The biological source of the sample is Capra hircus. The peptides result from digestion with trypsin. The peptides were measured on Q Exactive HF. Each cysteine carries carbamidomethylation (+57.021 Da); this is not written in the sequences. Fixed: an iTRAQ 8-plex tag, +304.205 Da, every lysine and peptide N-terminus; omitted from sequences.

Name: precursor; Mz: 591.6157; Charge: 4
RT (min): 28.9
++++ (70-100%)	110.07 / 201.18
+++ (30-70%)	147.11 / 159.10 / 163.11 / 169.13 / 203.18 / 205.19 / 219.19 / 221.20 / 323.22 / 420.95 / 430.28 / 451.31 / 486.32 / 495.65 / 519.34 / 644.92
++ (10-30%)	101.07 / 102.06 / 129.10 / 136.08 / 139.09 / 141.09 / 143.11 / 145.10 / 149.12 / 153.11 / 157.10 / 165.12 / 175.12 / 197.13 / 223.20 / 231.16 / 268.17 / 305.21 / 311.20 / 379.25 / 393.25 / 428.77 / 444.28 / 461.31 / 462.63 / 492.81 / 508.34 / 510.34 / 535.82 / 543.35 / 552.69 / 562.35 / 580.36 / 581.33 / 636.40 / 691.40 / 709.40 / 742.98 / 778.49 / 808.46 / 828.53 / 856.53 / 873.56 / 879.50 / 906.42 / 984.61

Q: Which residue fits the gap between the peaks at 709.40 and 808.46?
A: With a residue mass of 99.07, valine (V) matches the gap of 99.06.

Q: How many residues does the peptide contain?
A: Peptide length = 13 residues.

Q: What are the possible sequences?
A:
1) RVPQAKPVAVEEK: 0.99

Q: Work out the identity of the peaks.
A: imm(Q) = 101.07 | imm(E) = 102.06 | b1++ = 231.16 | cleaved tag = 305.21 | b4++ = 393.25 | b5++ = 428.77 | b6+++ = 430.28 | y1 = 451.31 | b1 = 461.31 | b7+++ = 462.63 | b8+++ = 495.65 | b9+++ = 519.34 | b2-NH3 = 543.35 | y2-H2O = 562.35 | y2 = 580.36 | b6-NH3++ = 636.40 | b6++ = 644.92 | y3-H2O = 691.40 | y3 = 709.40 | b8++ = 742.98 | b9++ = 778.49 | y4 = 808.46 | a5 = 828.53 | b5 = 856.53 | y5 = 879.50

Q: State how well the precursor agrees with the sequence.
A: Taking 591.6189 as the calculated m/z, the error equals -5.4 ppm.